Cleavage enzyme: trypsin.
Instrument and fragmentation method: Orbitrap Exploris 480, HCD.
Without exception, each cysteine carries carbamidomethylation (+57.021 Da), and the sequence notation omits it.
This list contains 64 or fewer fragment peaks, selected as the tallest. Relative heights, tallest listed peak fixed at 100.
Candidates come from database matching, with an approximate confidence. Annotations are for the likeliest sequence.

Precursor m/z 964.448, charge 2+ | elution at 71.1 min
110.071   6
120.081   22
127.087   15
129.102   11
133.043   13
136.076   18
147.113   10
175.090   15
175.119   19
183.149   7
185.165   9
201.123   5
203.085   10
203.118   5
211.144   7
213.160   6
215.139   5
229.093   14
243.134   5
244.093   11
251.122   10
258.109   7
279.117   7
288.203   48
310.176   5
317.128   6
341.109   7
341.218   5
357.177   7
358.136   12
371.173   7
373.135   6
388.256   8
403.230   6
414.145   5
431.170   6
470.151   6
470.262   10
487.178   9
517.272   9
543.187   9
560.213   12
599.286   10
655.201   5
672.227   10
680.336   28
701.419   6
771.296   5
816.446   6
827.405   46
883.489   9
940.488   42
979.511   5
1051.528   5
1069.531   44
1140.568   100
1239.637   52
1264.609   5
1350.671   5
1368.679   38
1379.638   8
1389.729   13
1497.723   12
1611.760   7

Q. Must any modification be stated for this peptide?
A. Modifications to report: none.

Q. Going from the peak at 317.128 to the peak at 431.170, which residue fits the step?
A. The gap is 114.042, which matches asparagine (N), residue mass 114.043.

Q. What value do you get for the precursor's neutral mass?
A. 1926.881 Da, found by subtracting 1.00728 from the m/z and multiplying the difference by 2.

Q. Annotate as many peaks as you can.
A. y1 (175.119); y2 (288.203); y3 (403.230); y4 (517.272); y5 (680.336); y6 (827.405); y7 (940.488); y8 (1069.531); y9 (1140.568); y10 (1239.637); y11 (1368.679); y12 (1497.723); y13 (1611.760); b2 (203.085); b3 (317.128); b4 (431.170); b5 (560.213); y8-H2O (1051.528); y11-H2O (1350.671); b4-NH3 (414.145); b5-NH3 (543.187); b6-NH3 (672.227); b7-NH3 (771.296); a2 (175.090); internal-EL-CO (215.139); internal-NN (229.093); internal-EL (243.134); internal-NE (244.093); internal-NNE (358.136); internal-NEE (373.135); internal-NNEE (487.178); imm. F (120.081); imm. Y (136.076)

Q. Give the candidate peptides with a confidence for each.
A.
- AMNNEEVAELFYNDLR - high, 99%

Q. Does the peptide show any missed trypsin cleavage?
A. Zero.

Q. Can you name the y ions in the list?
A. y1, y2, y3, y4, y5, y6, y7, y8, y9, y10, y11, y12 and y13.

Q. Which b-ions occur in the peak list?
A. b2, b3, b4 and b5.

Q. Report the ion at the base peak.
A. The ion at m/z 1140.568 is y9, corresponding to the last 9 residues (AELFYNDLR), charge 1+.